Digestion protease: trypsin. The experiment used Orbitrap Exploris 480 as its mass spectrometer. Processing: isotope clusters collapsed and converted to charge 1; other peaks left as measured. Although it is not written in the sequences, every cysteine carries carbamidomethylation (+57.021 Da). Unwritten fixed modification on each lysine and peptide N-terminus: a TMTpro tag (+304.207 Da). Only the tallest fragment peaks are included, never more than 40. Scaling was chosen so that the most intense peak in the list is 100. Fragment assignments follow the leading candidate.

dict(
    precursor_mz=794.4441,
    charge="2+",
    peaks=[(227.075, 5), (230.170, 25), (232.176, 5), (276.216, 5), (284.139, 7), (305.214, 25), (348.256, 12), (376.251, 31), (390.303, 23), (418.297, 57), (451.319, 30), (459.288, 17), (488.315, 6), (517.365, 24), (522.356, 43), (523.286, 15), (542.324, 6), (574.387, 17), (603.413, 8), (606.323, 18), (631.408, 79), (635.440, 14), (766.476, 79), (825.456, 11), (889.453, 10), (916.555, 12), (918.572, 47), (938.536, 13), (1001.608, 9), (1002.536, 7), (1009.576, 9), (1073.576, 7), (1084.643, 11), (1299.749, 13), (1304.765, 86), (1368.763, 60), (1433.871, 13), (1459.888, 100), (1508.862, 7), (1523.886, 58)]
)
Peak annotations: 451.319 y1; 522.356 y2; 635.440 y3; 918.572 y5; 376.251 b1; 523.286 b2; 1001.608 y6-CH4SO; 459.288 b2-CH4SO; 606.323 b3-CH4SO; 889.453 b5-CH4SO; 1002.536 b6-CH4SO; 1073.576 b7-CH4SO; 348.256 a1; 305.214 whole tag
Peptide matches:
- AM[Oxidation]M[Oxidation]PWIAK [confident]
PTMs: oxidation on M2 and oxidation on M3; Formula: C60[13C]14H120N12[15N]4O17S2; Bonds covered: 6 of 7; Precursor neutral mass: 1586.874 Da